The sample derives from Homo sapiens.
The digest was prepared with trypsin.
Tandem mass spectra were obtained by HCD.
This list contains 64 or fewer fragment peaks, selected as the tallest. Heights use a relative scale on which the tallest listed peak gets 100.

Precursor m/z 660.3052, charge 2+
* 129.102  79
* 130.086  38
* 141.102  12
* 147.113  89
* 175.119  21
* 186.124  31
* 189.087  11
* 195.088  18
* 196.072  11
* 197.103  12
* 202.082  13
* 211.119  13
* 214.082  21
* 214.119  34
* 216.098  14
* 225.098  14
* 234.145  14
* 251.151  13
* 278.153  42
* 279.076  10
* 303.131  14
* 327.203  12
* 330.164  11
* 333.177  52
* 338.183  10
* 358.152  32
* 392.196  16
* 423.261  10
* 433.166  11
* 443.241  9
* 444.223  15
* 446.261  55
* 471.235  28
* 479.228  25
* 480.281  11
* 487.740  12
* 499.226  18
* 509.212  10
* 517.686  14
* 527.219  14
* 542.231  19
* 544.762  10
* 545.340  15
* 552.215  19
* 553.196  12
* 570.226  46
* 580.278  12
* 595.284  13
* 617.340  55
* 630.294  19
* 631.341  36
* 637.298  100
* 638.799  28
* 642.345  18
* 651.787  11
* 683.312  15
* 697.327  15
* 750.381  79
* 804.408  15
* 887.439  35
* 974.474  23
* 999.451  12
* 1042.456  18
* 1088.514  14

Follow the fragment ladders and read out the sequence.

The precursor, m/z 660.3052 with charge state 2+, has neutral mass 1318.596 Da.

From a start of water plus a proton (19.018), the y ions read from the C-terminal end:
y1 147.113: +128.095 = K
y2 278.153: +131.040 = M
y3 392.196: +114.043 = N
y4 479.228: +87.032 = S
y5 580.278: +101.050 = T
y6 637.298: +57.020 = G
y7 750.381: +113.083 = L/I
y8 887.439: +137.058 = H
y9 974.474: +87.035 = S
y10 1088.514: +114.040 = N
End of the y ladder to MH+: 231.09 = unidentified residues

From a start of one proton (1.007), the b ions read from the N-terminal end:
b(n) 433.166: +432.159 = unidentified residues
b(n) 570.226: +137.060 = H
b(n) 683.312: +113.086 = L/I
b(n) 1042.456: +359.144 = unidentified residues
Gap between the last b ion and the whole peptide (MH+, less water): 259.14 = a gap (could be K + M, in either order)

These steps get as far as <gap 231.09>NSHLGTSNMK, leaving the gaps open. Each L may be isoleucine.

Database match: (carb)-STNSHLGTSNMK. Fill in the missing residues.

The gap of 231.09 is (carb)-ST, calculated 231.086.
Calculated mass 1318.594 Da; observed 1318.596 Da.

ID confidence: firm, 99%
Peaks accounted for: 147.113 (y1 +K), 278.153 (y2 +M), 392.196 (y3 +N), 479.228 (y4 +S), 580.278 (y5 +T), 637.298 (y6 +G), 750.381 (y7 +L), 887.439 (y8 +H), 444.223 (y8^2), 974.474 (y9 +S), 487.740 (y9^2), 1088.514 (y10 +N), 544.762 (y10^2), 595.284 (y11^2 +T), 433.166 (b4), 570.226 (b5 +H), 683.312 (b6 +L), 1042.456 (b10), 129.102 (y1-H2O), 130.086 (y1-NH3), 214.082 (b2-H2O), 552.215 (b5-H2O), 553.196 (b5-NH3), 542.231 (a5), 651.787 (precursor-NH3^2), 189.087 (internal TS), 197.103 (internal SH-CO), 202.082 (internal NS), 216.098 (internal TN), 225.098 (internal SH), 251.151 (internal HL), 303.131 (internal TNS), 338.183 (internal SHL)